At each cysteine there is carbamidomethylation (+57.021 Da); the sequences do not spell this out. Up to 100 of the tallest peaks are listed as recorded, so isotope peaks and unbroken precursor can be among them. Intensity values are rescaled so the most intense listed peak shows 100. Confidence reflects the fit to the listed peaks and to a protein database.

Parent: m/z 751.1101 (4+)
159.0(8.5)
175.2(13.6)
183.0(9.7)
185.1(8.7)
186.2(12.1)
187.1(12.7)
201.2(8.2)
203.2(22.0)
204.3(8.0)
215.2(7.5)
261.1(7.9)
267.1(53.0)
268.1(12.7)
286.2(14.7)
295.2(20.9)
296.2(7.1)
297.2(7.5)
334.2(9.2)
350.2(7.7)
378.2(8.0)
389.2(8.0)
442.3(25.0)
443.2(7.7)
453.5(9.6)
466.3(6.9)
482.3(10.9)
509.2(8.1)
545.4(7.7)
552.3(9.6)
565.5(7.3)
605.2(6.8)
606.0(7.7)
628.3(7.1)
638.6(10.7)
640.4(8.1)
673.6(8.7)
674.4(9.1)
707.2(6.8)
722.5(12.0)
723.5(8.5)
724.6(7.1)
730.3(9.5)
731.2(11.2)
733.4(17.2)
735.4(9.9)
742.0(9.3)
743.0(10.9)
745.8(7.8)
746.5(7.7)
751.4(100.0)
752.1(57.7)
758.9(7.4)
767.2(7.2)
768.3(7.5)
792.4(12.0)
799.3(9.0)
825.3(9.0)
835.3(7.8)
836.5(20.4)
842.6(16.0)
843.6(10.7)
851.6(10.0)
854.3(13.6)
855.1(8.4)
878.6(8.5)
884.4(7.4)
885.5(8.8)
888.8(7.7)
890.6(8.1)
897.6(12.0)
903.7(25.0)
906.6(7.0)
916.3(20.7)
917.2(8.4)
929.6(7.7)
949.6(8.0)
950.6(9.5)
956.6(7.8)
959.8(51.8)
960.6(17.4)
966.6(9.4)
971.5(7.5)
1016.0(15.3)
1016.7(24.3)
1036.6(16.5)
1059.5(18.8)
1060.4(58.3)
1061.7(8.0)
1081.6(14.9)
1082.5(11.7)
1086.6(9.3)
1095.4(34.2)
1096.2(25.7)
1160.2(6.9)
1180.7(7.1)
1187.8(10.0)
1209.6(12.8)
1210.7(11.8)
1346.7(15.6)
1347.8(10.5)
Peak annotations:
- y_1 +R, 175.2
- y_3 +TL, 389.2
- y_4 +Y, 552.3
- y_6 +GL, 722.5
- y_7 +E, 851.6
- y_8 +D, 966.6
- y_9 +D, 1081.6
- y_10 +K, 1209.6
- y_11 +H, 1346.7
- y_14++ +SHL, 842.6
- y_15++ +F, 916.3
- y_16++ +S, 959.8
- y_17++ +L, 1016.0
- y_18++ +S, 1059.5
- y_19++ +A, 1095.4
- y_21++ +GQ, 1187.8
- b_2 +M[Oxidation]F, 295.2
- b_3 +F, 442.3
- b_5 +GE, 628.3
- b_8 +GQA, 884.4
- b_9 +S, 971.5
- b_21-H2O++, 1160.2
- a_2, 267.1
- b_3 isotope, 443.2
- y_9 isotope, 1082.5
- y_10 isotope, 1210.7
- y_11 isotope, 1347.8
ID: M[Oxidation]FFGEGQASLSFSHLHKDDEGLYTLR
Confidence in the match: very strong
PTMs: oxidation on M1; Error: +1.2 ppm; Explained intensity: 32%; Bonds covered: 18 of 25; Source protein: Myomesin-2 (MYOM2, P54296); Position in protein: 331-356; Measured neutral mass: 3000.411 Da

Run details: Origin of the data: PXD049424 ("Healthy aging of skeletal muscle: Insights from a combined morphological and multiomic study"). The sample is from Homo sapiens. Label-free proteomic profiling of healthy human skeletal muscle biopsies from two groups, to describe molecular differences in muscle under physiological conditions. The proteomes of the two groups were compared as part of a combined morphological, transcriptomic and proteomic study. Recorded for this sample: material: skeletal muscle biopsy; clinical group: healthy (no neuromuscular disorder); extract: whole tissue protein lysate, tryptic digest. enzyme=trypsin. Instrument: Orbitrap Fusion Lumos; fragmentation: HCD. The fragment scans are low resolution (about ±0.5 m/z).